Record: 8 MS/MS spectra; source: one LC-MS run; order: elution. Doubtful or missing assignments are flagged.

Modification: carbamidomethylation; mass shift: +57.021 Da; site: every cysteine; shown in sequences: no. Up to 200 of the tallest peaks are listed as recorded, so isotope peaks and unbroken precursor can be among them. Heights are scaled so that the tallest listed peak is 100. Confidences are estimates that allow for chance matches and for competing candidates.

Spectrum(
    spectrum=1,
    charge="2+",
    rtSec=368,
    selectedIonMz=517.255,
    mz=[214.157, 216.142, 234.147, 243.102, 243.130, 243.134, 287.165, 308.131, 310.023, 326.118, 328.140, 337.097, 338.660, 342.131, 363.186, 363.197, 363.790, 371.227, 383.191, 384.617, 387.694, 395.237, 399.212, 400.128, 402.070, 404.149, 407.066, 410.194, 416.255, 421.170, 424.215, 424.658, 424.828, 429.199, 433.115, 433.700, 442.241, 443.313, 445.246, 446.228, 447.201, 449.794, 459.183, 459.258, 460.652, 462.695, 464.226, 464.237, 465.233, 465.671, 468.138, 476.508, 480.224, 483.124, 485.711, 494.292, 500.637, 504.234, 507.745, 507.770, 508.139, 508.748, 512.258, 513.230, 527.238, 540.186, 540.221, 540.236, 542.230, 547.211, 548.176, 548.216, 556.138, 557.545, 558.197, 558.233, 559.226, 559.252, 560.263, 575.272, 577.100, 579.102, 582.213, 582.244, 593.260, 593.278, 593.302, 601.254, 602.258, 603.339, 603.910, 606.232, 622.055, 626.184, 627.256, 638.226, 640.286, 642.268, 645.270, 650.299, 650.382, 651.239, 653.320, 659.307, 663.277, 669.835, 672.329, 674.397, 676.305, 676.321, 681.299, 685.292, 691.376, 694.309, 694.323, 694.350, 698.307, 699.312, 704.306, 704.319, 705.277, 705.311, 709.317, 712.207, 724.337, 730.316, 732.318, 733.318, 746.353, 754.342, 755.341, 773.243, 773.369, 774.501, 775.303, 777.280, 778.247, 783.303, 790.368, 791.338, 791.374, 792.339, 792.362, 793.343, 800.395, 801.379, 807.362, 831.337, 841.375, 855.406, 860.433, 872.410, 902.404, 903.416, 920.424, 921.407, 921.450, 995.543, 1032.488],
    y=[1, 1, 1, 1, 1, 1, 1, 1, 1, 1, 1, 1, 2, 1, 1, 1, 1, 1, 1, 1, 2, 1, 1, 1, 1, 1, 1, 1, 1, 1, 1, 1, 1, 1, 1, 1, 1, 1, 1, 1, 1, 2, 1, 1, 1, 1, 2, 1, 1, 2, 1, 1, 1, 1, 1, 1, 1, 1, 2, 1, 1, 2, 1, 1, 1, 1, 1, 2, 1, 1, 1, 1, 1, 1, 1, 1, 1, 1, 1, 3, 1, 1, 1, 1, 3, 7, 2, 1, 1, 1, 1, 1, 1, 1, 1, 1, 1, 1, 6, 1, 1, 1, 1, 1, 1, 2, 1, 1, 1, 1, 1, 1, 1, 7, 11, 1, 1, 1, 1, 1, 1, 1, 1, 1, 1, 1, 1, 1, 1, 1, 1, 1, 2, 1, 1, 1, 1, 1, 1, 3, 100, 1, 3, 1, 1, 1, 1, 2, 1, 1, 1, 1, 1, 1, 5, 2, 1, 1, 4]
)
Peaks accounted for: 234.147 (y2) | 243.130 (b2) | 338.660 (y6-H2O 2+) | 363.186 (y3) | 429.199 (internal PTET) | 446.228 (y4-H2O) | 447.201 (y4-NH3) | 464.226 (y4) | 465.233 (y4 M+1) | 508.748 (p-NH3 2+) | 575.272 (y5-H2O) | 593.278 (y5) | 645.270 (internal PTETES) | 653.320 (b6-H2O) | 676.305 (y6-H2O) | 694.323 (y6) | 773.369 (y7-H2O) | 791.374 (y7) | 902.404 (y8-H2O) | 920.424 (y8)
Ranking: {"IEPTETESK": "confident"}
Calculated monoisotopic mass: 1032.4975 Da; Measured neutral mass: 1032.495 Da

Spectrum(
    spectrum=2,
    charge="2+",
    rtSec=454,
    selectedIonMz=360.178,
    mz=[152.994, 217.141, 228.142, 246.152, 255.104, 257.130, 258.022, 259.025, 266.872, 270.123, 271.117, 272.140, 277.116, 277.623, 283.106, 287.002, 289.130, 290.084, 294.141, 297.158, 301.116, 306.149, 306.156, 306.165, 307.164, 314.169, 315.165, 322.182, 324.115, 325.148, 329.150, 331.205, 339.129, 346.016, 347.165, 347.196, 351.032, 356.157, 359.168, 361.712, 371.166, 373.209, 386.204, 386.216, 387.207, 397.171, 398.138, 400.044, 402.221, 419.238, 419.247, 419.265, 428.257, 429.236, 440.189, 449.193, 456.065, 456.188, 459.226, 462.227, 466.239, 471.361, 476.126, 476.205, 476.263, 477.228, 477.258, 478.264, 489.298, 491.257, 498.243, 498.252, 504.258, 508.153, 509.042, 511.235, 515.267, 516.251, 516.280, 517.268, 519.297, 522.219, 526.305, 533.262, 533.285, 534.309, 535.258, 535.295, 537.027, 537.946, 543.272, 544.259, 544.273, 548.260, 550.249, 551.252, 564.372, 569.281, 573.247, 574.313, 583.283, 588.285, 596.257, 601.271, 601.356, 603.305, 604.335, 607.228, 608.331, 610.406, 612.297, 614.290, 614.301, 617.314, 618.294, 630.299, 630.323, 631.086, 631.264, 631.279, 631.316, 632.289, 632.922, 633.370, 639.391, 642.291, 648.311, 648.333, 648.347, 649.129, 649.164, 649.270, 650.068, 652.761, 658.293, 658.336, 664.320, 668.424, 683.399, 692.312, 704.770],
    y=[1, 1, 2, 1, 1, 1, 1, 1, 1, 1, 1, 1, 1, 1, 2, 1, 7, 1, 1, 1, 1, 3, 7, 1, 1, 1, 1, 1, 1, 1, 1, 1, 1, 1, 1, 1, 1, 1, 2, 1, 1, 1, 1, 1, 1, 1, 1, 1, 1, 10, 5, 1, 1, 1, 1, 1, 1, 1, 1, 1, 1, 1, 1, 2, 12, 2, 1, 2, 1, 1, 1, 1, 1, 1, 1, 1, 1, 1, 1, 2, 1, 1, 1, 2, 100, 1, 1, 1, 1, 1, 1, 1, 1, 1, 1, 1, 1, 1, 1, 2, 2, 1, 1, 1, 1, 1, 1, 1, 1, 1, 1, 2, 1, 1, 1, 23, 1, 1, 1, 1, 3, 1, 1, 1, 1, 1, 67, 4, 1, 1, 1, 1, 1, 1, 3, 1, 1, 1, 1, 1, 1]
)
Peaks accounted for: 283.106 (b4-H2O) | 289.130 (y2-NH3) | 301.116 (b4) | 306.156 (y2) | 419.238 (y3) | 476.263 (y4) | 533.285 (y5) | 630.299 (y6-H2O) | 631.279 (y6-NH3) | 648.311 (y6)
Ranking: {"ADGGIMR": "confident"}
Calculated monoisotopic mass: 718.3432 Da; Measured neutral mass: 718.341 Da

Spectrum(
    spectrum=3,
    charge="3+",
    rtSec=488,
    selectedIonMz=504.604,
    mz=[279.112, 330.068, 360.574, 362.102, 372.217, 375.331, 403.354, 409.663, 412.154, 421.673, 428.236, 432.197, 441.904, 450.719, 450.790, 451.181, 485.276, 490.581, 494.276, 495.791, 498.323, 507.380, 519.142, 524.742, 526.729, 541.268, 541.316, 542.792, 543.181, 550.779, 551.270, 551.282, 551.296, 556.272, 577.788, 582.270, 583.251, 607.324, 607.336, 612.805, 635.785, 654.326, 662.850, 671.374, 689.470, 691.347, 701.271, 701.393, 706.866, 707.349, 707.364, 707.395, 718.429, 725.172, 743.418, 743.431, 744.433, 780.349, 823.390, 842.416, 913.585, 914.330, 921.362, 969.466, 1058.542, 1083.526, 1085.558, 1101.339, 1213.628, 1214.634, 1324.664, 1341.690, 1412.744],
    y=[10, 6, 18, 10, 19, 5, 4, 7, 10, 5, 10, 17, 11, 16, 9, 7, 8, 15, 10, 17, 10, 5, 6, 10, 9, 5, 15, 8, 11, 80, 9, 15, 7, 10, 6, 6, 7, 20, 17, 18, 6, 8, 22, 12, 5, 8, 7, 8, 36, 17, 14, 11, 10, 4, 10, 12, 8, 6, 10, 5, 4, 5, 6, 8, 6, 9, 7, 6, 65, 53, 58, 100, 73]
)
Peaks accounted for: 372.217 (y6 2+) | 428.236 (y3-NH3) | 541.316 (y4-NH3) | 550.779 (y9 2+) | 551.282 (y9 2+ M+1) | 607.324 (y10 2+) | 662.850 (y11-NH3 2+) | 706.866 (y12 2+) | 707.364 (y12 2+ M+1) | 743.431 (y6) | 744.433 (y6 M+1) | 969.466 (y8-NH3) | 1083.526 (y9-NH3) | 1213.628 (y10) | 1214.634 (y10 M+1) | 1324.664 (y11-NH3) | 1341.690 (y11) | 1412.744 (y12)
Ranking: {"VAQINQDGQLNRR": "fairly confident"}
Calculated monoisotopic mass: 1510.7964 Da; Measured neutral mass: 1510.790 Da

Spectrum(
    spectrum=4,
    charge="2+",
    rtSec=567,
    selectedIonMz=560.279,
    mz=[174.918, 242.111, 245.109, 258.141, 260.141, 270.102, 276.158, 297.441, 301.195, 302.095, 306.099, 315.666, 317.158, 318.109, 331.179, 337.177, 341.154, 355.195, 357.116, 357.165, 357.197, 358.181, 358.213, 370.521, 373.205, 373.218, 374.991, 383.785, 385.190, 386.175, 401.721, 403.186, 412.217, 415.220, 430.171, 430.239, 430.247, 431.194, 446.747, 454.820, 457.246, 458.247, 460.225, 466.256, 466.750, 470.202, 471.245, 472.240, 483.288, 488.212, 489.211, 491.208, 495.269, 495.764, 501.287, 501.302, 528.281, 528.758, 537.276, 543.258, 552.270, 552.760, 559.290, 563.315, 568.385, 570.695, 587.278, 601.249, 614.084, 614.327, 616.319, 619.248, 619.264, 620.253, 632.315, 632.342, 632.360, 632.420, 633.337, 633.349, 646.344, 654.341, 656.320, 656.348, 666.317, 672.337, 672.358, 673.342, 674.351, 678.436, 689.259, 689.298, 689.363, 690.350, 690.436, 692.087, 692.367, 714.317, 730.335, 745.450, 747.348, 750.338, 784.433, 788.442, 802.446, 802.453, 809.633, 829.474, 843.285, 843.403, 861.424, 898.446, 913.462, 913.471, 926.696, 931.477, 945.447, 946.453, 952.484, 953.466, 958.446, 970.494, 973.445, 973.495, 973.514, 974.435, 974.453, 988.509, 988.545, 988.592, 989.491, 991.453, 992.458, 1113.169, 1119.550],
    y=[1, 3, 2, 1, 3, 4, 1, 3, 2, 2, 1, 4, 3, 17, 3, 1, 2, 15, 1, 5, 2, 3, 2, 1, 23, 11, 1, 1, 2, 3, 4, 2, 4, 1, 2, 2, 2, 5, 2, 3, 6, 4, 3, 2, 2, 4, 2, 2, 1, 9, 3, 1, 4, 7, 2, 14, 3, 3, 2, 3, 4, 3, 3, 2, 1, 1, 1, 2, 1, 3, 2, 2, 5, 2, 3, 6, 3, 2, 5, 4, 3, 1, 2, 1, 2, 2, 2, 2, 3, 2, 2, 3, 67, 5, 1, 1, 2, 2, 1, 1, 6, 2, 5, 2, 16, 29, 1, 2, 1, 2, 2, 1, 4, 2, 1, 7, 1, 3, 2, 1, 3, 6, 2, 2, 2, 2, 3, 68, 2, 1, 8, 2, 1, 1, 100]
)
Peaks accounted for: 258.141 (y2-H2O) | 260.141 (internal MK) | 276.158 (y2) | 318.109 (b3) | 355.195 (y3-H2O) | 357.197 (internal MKP) | 373.205 (y3) | 401.721 (y7 2+) | 430.247 (internal LGMK) | 431.194 (b4) | 457.246 (y8-H2O 2+) | 466.256 (y8 2+) | 470.202 (b5-H2O) | 483.288 (y4-H2O) | 488.212 (b5) | 489.211 (b5 M+1) | 501.302 (y4) | 601.249 (b6-H2O) | 614.327 (y5-H2O) | 619.264 (b6) | 632.342 (y5) | 672.337 (y6-NH3) | 689.363 (y6) | 730.335 (b7-NH3) | 747.348 (b7) | 784.433 (y7-H2O) | 802.446 (y7) | 913.471 (y8-H2O) | 931.477 (y8) | 945.447 (a9) | 970.494 (y9-H2O) | 973.445 (b9) | 988.509 (y9) | 1119.550 (p)
Ranking: {"MGELGMKPEK": "confident"}
Calculated monoisotopic mass: 1118.5464 Da; Measured neutral mass: 1118.543 Da

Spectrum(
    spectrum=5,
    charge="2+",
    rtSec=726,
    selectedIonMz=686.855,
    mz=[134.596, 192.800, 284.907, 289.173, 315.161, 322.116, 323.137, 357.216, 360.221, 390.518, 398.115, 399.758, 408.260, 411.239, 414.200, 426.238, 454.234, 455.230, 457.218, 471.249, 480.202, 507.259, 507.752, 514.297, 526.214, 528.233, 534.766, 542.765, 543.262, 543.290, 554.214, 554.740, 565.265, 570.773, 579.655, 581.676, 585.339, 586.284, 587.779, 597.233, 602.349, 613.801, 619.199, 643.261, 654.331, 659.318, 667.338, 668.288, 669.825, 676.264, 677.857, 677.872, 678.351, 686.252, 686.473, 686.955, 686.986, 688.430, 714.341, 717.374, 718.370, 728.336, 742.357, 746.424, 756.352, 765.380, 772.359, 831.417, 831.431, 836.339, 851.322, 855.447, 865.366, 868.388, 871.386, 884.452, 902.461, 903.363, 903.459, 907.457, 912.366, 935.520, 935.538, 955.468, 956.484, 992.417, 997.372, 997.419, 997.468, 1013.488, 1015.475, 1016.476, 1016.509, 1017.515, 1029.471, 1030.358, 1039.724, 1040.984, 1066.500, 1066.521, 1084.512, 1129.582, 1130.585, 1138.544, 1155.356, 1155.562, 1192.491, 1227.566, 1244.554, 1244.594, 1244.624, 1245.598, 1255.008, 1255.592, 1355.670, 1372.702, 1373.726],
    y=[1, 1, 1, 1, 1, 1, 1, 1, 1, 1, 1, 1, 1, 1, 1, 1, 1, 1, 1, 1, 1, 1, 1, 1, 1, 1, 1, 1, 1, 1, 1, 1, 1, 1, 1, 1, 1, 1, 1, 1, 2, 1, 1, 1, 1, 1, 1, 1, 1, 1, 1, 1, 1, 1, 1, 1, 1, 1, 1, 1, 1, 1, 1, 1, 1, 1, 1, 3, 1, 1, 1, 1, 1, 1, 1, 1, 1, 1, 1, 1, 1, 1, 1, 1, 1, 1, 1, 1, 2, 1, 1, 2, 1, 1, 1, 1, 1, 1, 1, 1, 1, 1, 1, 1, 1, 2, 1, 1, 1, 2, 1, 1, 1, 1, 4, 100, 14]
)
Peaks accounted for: 357.216 (b3) | 360.221 (y4) | 542.765 (b10 2+) | 602.349 (y6) | 613.801 (b12 2+) | 677.857 (p-H2O 2+) | 717.374 (y7) | 831.417 (y8) | 884.452 (b8) | 902.461 (y9) | 903.459 (y9 M+1) | 1013.488 (b9) | 1066.521 (b10-H2O) | 1129.582 (y11) | 1130.585 (y11 M+1) | 1138.544 (b11-NH3) | 1155.562 (b11) | 1372.702 (p)
Ranking: {"KDLNANDLEAAAK": "tentative", "KDLNANDIEAAAK": "tentative"}
Measured neutral mass: 1371.695 Da

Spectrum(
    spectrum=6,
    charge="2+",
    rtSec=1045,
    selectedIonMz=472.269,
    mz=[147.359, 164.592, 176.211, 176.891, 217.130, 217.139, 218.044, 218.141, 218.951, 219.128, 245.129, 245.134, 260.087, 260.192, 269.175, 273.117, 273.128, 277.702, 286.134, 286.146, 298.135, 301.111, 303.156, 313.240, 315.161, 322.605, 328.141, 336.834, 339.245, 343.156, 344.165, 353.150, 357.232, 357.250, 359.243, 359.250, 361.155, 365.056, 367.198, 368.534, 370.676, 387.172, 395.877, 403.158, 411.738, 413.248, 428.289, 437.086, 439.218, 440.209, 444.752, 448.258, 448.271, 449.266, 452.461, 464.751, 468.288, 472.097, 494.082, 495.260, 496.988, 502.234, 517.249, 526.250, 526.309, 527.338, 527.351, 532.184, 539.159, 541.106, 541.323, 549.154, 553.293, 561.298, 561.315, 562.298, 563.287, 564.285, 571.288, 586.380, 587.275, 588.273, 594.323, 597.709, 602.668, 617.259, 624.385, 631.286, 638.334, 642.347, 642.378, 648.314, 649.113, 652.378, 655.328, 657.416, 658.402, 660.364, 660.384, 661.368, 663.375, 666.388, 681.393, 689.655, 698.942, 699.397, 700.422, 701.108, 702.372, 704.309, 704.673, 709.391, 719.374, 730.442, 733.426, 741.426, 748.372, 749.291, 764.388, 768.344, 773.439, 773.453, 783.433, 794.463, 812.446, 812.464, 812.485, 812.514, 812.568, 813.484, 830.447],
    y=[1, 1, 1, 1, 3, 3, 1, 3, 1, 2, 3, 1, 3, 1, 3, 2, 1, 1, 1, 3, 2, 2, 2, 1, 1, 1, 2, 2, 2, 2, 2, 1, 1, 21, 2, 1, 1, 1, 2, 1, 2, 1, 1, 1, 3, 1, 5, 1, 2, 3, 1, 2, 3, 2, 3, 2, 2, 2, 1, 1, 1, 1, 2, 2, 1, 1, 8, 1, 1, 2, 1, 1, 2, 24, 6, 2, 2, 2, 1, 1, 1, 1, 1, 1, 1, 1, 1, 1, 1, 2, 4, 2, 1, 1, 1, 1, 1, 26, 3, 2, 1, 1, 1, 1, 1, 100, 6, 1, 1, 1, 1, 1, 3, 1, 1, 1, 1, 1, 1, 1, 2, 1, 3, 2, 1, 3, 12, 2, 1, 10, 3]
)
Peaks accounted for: 217.139 (a2) | 245.134 (b2) | 260.192 (y2) | 357.250 (y3) | 428.289 (y4) | 527.351 (y5) | 587.275 (b6) | 642.378 (y6) | 681.393 (y7-H2O) | 699.397 (y7) | 794.463 (y8-H2O) | 812.485 (y8) | 813.484 (y8 M+1)
Ranking: {"MIGDVAPLK": "confident"}
Calculated monoisotopic mass: 942.5208 Da; Measured neutral mass: 942.523 Da

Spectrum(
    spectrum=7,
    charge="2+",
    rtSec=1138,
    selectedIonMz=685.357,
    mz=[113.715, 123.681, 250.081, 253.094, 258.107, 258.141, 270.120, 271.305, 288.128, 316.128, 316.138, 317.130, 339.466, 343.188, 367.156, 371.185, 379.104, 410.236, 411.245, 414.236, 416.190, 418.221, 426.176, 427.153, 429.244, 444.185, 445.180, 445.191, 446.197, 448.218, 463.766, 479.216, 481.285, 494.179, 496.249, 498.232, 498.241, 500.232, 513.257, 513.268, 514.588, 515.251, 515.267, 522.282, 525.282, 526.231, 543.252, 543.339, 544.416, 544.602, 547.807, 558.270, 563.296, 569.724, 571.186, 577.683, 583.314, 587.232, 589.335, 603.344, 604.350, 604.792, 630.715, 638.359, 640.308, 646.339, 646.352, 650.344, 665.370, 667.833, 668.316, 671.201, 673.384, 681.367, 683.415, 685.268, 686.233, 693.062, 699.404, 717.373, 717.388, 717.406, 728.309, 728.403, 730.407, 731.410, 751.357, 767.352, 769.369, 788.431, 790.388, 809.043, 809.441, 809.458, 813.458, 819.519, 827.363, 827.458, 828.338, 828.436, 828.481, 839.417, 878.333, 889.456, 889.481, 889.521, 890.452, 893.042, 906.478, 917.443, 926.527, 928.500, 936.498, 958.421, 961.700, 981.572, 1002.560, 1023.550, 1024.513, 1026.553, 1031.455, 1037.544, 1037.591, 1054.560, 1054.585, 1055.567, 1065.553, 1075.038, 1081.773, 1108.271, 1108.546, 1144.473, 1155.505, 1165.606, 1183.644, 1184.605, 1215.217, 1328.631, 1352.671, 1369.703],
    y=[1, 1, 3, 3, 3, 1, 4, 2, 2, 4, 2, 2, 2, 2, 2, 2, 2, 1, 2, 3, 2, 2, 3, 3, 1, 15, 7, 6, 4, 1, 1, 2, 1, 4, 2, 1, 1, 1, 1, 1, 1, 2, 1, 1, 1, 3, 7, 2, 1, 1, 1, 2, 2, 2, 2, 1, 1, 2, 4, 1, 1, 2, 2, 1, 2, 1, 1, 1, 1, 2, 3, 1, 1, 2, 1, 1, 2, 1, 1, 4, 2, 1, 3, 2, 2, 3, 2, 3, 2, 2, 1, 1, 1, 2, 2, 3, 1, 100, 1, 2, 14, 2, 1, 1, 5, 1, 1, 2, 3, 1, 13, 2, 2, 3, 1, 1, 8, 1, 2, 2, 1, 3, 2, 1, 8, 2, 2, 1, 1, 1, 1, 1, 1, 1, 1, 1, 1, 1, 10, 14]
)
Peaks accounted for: 258.107 (internal EQ) | 316.128 (b2) | 317.130 (b2 M+1) | 410.236 (internal PGAAL) | 414.236 (y9 2+) | 416.190 (a3) | 426.176 (b3-H2O) | 444.185 (b3) | 445.191 (b3 M+1) | 463.766 (y10 2+) | 526.231 (b4-NH3) | 543.252 (b4) | 583.314 (y12-H2O 2+) | 640.308 (b5) | 673.384 (y7) | 730.407 (y8) | 809.458 (y9-H2O) | 827.458 (y9) | 926.527 (y10) | 1054.585 (y11) | 1165.606 (y12-H2O) | 1369.703 (p)
Ranking: {"WEQVPGAALAEAK": "confident"}
Calculated monoisotopic mass: 1368.7038 Da; Measured neutral mass: 1368.699 Da

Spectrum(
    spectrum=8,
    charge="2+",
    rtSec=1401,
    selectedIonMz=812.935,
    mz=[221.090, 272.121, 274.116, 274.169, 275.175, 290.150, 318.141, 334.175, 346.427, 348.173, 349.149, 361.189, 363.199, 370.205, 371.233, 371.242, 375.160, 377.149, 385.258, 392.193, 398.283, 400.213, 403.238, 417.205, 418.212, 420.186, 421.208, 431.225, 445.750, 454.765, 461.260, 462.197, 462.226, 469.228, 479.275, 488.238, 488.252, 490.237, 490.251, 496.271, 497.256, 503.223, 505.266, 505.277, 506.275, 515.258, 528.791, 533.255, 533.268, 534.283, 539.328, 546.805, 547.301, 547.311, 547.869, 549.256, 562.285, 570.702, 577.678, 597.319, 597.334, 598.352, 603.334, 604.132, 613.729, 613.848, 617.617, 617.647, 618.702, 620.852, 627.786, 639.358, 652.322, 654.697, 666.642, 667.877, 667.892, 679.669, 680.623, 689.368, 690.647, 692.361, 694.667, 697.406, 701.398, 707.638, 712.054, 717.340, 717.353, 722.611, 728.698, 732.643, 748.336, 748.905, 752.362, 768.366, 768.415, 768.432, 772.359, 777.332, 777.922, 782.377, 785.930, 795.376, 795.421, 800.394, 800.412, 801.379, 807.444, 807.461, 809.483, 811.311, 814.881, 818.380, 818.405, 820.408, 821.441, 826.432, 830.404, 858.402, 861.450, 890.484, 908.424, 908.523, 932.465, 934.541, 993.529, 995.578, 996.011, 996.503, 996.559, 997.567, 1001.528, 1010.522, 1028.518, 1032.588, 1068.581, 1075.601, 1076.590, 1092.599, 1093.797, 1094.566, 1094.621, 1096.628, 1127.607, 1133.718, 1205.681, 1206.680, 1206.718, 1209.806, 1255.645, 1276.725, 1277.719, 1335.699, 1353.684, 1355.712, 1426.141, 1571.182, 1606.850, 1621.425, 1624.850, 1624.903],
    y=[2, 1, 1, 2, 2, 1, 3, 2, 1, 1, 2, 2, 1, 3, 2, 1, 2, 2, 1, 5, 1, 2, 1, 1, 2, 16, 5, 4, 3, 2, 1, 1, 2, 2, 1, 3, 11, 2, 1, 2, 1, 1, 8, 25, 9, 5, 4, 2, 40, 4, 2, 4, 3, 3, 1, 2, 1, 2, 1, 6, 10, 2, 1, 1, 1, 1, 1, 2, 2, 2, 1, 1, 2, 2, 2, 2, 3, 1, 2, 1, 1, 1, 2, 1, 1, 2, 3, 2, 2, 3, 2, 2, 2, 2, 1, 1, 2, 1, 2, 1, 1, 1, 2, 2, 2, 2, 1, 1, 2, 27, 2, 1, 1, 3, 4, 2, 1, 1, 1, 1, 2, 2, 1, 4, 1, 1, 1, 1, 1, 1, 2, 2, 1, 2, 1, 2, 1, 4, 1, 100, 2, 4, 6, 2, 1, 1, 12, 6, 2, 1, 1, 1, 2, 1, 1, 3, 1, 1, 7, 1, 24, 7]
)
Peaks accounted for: 221.090 (internal GY) | 274.116 (b3-H2O) | 349.149 (b4) | 371.242 (y3) | 392.193 (a5) | 420.186 (b5) | 445.750 (y8-H2O 2+) | 454.765 (y8 2+) | 496.271 (internal PSTPL) | 505.277 (a6) | 506.275 (a6 M+1) | 515.258 (b6-H2O) | 533.268 (b6) | 546.805 (y10 2+) | 547.311 (y10 2+ M+1) | 597.334 (y5) | 717.353 (b8) | 748.905 (y14 2+) | 768.415 (y15-H2O 2+) | 800.394 (b9-H2O) | 807.461 (y7) | 818.405 (b9) | 908.523 (y8) | 1010.522 (b11-H2O) | 1092.599 (y10) | 1205.681 (y11) | 1206.680 (y11 M+1) | 1276.725 (y12) | 1335.699 (b14-H2O) | 1353.684 (b14)
Ranking: {"AGYGALPSTPLPEVPR": "fairly confident"}
Calculated monoisotopic mass: 1623.8621 Da; Measured neutral mass: 1623.855 Da

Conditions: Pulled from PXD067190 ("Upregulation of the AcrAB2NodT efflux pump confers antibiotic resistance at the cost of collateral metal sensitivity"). Origin (species): Caulobacter vibrioides. The study asks what physiological cost comes from constitutive upregulation of the AcrAB2NodT efflux pump in a Caulobacter vibrioides tipR deletion mutant, which is sensitive to copper and other transition metals. Whole-cell proteomes of exponential-phase cultures, treated with copper for one hour, were analysed by LC-MS/MS. Sample conditions: material: whole cells (total protein fraction). The sample was digested using trypsin. Note that the instrument was timsTOF Pro.